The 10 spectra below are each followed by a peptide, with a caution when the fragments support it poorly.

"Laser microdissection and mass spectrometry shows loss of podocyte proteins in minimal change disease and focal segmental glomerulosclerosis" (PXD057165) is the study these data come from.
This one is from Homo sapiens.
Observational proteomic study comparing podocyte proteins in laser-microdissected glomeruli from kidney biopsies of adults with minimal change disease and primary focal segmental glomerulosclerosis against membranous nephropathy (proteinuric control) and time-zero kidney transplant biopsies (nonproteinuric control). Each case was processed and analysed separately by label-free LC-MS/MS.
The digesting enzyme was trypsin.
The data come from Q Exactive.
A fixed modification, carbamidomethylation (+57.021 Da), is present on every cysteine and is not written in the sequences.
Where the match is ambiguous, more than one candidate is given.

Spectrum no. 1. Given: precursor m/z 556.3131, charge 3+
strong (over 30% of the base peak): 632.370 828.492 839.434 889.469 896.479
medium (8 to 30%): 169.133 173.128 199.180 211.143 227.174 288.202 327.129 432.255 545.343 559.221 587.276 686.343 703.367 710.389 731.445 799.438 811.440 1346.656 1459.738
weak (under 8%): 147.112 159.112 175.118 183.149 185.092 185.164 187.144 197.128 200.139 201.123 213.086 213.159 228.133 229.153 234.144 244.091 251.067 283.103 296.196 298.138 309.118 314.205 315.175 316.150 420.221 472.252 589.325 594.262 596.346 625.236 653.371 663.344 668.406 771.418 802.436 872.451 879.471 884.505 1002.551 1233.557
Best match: SARPLAGGEPVSLGSLR
Assignment confidence: 0.99
Calculated monoisotopic mass: 1665.9162 Da | Error: +0.8 ppm | Intensity explained: 33% | Termini: one end was not made by the enzyme
Peak annotations:
ion	m/z
y(1)+	175.118
internal GGE	244.091
y(2)+	288.202
b(3)+	315.175
b(9)++	420.221
y(4)+	432.255
y(5)+	545.343
b(6)+	596.346
y(6)+	632.370
b(7)+	653.371
b(8)+	710.389
y(7)+	731.445
a(9)+	811.440
y(8)+	828.492
b(9)+	839.434

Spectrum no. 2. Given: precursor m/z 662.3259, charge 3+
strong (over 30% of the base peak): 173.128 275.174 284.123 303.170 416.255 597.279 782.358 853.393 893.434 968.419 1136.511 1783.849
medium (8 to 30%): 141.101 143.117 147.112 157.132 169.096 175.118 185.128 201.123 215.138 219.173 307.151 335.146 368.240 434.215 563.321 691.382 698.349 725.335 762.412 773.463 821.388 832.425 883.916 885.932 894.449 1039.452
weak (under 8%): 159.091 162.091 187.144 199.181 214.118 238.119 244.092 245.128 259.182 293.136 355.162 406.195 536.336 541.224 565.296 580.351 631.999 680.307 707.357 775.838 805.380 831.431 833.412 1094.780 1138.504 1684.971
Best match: (+26)-LYIFQASPADAGQYVCR
Assignment confidence: 0.85
Calculated monoisotopic mass: 1983.9513 Da | Error: +2.3 ppm | Intensity explained: 59%
Peak annotations:
ion	m/z
internal PA-CO	141.101
internal PA	169.096
y(1)+	175.118
internal DAG	244.092
a(2)+	275.174
internal PAD	284.123
b(2)+	303.170
y(2)+	335.146
internal PADA	355.162
b(3)+	416.255
y(3)+	434.215
b(4)+	563.321
y(4)+	597.279
b(5)+	691.382
y(5)+	725.335
b(6)+	762.412
y(6)+	782.358
b(7)-H2O+	831.431
b(7)-NH3+	832.425
y(7)+	853.393
y(8)+	968.419
y(9)+	1039.452
y(10)+	1136.511

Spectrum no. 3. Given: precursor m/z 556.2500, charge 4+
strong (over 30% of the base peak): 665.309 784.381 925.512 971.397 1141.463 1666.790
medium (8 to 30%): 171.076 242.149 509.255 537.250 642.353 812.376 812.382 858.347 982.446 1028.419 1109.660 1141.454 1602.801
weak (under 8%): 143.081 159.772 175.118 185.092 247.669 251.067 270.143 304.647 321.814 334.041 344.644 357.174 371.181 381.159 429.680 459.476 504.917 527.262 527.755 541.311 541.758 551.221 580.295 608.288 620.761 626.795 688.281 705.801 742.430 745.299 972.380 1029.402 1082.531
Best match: GREGHAGFP(ox)GVP(ox)GP(ox)P(ox)GHSCER
Assignment confidence: 0.75
Peak annotations:
ion	m/z
internal P(ox)G-CO	143.081
internal P(ox)G	171.076
y(1)+	175.118
internal P(ox)GV	270.143
b(6)++	304.647
y(5)++	344.644
y(10)+++	381.159
y(7)++	429.680
a(5)+	509.255
b(5)+	537.250
y(4)+	551.221
a(6)+	580.295
b(6)+	608.288
b(7)+	665.309
y(5)+	688.281
y(13)++	705.801
y(6)+	745.299
a(8)+	784.381
b(8)+	812.382
y(7)+	858.347
y(8)+	971.397
b(10)+	982.446
y(9)+	1028.419
y(10)+	1141.463

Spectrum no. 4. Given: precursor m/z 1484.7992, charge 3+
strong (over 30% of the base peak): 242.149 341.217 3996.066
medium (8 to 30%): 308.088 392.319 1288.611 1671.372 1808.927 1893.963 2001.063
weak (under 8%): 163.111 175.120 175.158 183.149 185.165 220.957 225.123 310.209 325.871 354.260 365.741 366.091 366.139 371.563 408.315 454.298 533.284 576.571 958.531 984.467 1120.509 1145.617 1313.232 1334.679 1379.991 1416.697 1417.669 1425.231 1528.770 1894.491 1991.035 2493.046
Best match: LQVLPIGLFQGLDSLESLLLSSNQLLQIQ(deam)PAHFSQCSNLK isolated at M+2
Assignment confidence: 0.40
Other contenders: LQVLPIGLFQGLDSLESLLLSSN(deam)QLLQIQPAHFSQCSNLK isolated at M+2, probability 0.35; LQVLPIGLFQGLDSLESLLLSSNQ(deam)LLQIQPAHFSQCSNLK isolated at M+2, probability 0.10; LQVLPIGLFQGLDSLESLLLSSNQLLQ(deam)IQPAHFSQCSNLK isolated at M+2, probability 0.10
Peak annotations (top candidate):
ion	m/z
b(2)-NH3+	225.123
b(2)+	242.149
internal VLP	310.209
b(3)+	341.217
b(4)+	454.298
y(9)+	1120.509
y(11)+	1288.611
y(12)+	1417.669
y(27)++	1528.770
y(30)++	1671.372
y(32)++	1808.927
y(34)++	1893.963

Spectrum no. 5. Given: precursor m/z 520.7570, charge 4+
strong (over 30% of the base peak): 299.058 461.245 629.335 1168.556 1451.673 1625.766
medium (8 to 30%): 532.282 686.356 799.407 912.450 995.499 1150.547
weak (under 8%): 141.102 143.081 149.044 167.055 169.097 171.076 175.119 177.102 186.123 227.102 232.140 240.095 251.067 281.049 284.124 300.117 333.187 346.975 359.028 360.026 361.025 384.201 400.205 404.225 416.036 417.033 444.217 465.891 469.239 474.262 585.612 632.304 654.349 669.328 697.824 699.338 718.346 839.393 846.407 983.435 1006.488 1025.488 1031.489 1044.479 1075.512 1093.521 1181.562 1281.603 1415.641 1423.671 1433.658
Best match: GKKGP(ox)P(ox)GP(ox)P(ox)GSSGP(ox)P(ox)GPAGATGR
Assignment confidence: 0.70
Peak annotations:
ion	m/z
internal GP(ox)-CO	143.081
b(2)-NH3+	169.097
internal GP(ox)	171.076
y(1)+	175.119
b(2)+	186.123
internal P(ox)P(ox)	227.102
y(2)+	232.140
internal GP(ox)P(ox)	284.124
y(3)+	333.187
b(8)++	384.201
y(9)++	400.205
y(4)+	404.225
y(5)-NH3+	444.217
y(5)+	461.245
b(10)++	469.239
y(6)+	532.282
y(7)+	629.335
y(21)+++	632.304
b(7)+	654.349
y(8)-NH3+	669.328
y(8)+	686.356
b(15)++	697.824
y(9)+	799.407
y(10)+	912.450
b(11)-H2O+	1006.488
b(12)-H2O+	1093.521
b(13)-H2O+	1150.547
b(13)+	1168.556
b(14)+	1281.603
a(16)+	1423.671
b(16)-H2O+	1433.658
b(16)+	1451.673

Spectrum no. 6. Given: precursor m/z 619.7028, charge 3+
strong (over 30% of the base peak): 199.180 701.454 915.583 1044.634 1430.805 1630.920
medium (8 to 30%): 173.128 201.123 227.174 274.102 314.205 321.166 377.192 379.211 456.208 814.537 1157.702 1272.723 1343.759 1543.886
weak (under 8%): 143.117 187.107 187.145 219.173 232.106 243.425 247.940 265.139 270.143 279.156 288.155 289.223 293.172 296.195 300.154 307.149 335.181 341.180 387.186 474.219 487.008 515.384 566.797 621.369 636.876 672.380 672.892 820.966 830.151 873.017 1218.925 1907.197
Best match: ILSISADIETIGEILKK(me)
Assignment confidence: 0.55
Other contenders: ILSISADIETIGEILK(me)K, probability 0.35
The fragments leave the site open.
Peak annotations (top candidate):
ion	m/z
y(1)-H2O+	143.117
internal LS-CO	173.128
a(2)+	199.180
internal LS	201.123
b(2)+	227.174
internal SIS-H2O	270.143
internal SAD	274.102
internal SIS	288.155
y(2)+	289.223
b(3)-H2O+	296.195
internal ADI	300.154
b(3)+	314.205
internal ISAD	387.186
y(4)+	515.384
y(11)++	636.876
y(12)++	672.380
y(6)+	701.454
y(7)+	814.537
y(8)+	915.583
y(9)+	1044.634
y(10)+	1157.702
y(11)+	1272.723
y(12)+	1343.759
y(13)+	1430.805
y(14)+	1543.886
y(15)+	1630.920

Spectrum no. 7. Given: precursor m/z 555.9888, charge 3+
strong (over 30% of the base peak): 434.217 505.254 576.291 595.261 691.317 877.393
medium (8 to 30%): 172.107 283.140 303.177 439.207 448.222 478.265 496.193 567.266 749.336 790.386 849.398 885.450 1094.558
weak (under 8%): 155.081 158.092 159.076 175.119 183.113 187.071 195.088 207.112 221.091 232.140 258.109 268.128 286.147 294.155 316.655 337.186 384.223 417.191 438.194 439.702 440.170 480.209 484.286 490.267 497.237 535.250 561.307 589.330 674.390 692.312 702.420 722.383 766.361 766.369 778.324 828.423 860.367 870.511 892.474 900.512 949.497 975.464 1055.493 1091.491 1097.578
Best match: unidentified

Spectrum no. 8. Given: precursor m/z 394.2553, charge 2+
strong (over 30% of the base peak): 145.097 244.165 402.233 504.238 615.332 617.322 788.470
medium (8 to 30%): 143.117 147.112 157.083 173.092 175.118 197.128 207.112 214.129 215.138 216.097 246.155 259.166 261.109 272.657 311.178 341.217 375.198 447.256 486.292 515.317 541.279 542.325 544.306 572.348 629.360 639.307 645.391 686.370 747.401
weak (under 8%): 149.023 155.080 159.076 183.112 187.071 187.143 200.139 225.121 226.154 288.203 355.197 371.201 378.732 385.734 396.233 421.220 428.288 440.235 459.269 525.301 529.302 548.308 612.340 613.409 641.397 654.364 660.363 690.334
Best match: K(me)VSVNVK
Assignment confidence: 0.40
Peak annotations:
ion	m/z
y(1)+	147.112
b(4)+	428.288
b(5)-NH3+	525.301
y(5)-NH3+	529.302
b(5)+	542.325
b(6)+	641.397
y(6)+	645.391

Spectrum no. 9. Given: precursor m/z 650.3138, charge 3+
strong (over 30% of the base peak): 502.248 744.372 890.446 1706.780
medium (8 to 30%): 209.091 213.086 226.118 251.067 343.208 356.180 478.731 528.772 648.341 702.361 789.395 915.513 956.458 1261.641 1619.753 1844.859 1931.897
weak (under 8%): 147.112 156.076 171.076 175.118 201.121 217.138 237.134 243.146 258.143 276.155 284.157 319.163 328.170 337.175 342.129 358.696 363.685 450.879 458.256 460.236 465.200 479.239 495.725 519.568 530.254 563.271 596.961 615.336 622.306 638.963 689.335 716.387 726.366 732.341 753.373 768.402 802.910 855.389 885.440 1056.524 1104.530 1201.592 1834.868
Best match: NKSNEDQSMGNWQIK(me)R
Assignment confidence: 0.35
Peak annotations:
ion	m/z
y(1)+	175.118
b(2)-NH3+	226.118
b(2)+	243.146
y(7)++	458.256
y(7)+	915.513
y(10)+	1261.641
y(13)+	1619.753
y(14)+	1706.780
y(15)+	1834.868

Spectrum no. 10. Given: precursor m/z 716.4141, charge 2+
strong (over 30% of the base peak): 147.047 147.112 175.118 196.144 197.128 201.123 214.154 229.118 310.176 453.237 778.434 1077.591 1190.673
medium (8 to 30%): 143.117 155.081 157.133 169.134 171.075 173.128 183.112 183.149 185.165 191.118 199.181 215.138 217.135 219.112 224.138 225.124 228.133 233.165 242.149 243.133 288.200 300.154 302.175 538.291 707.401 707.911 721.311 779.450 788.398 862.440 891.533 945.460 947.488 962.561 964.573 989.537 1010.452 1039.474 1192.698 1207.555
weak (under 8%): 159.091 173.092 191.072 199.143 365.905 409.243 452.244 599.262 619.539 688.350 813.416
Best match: QIIDAINK(fo)VVYK
Assignment confidence: 0.90
Calculated monoisotopic mass: 1430.8133 Da | Error: +0.2 ppm | Intensity explained: 48%
Peak annotations:
ion	m/z
y(1)+	147.112
internal VV	199.143
internal ID-CO	201.123
a(2)+	214.154
b(2)-H2O+	224.138
b(2)-NH3+	225.124
internal IN	228.133
internal ID	229.118
b(2)+	242.149
internal IDA	300.154
y(2)+	310.176
y(3)+	409.243
b(4)-H2O+	452.244
b(4)-NH3+	453.237
prec-H2O++	707.401
y(7)+	891.533
y(8)+	962.561
y(9)+	1077.591
y(10)+	1190.673